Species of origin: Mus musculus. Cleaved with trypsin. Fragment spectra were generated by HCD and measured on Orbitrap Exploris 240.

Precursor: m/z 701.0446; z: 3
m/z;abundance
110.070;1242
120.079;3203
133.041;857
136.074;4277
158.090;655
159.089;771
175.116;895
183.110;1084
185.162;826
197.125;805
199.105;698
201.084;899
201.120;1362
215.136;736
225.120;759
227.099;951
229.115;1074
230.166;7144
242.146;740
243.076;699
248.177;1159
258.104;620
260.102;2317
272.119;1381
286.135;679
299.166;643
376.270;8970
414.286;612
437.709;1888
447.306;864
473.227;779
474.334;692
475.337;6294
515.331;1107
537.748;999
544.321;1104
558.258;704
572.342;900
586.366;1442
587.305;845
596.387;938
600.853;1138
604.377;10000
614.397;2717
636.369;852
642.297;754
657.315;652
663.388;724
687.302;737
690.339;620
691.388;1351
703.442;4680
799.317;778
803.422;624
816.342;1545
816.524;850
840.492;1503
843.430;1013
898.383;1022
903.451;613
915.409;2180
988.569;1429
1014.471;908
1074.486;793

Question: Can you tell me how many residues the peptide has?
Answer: Number of residues: 17.

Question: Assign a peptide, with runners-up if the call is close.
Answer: MQINAEEVVVGDLVEVK(+229.16)
Reliability: very high, 99%

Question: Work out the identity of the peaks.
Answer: int AE at 201.084, int EV-CO at 201.120, int EV at 229.115, tag ion at 230.166, int QI at 242.146, b2-NH3 at 243.076, b2 at 260.102, int VGD at 272.119, int GDL at 286.135, int INA at 299.166, y1 at 376.270, y2 at 475.337, y8(2+) at 544.321, b5 at 558.258, y3-H2O at 586.366, y3 at 604.377, b6 at 687.302, y4 at 703.442, b7-NH3 at 799.317, b7 at 816.342, y5 at 816.524, b8-NH3 at 898.383, b8 at 915.409, y7 at 988.569, b9 at 1014.471

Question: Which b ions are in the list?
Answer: b2, b5, b6, b7, b8 and b9.

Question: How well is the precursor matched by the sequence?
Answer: The m/z should be 701.0519 in theory, so the error is -10.4 ppm.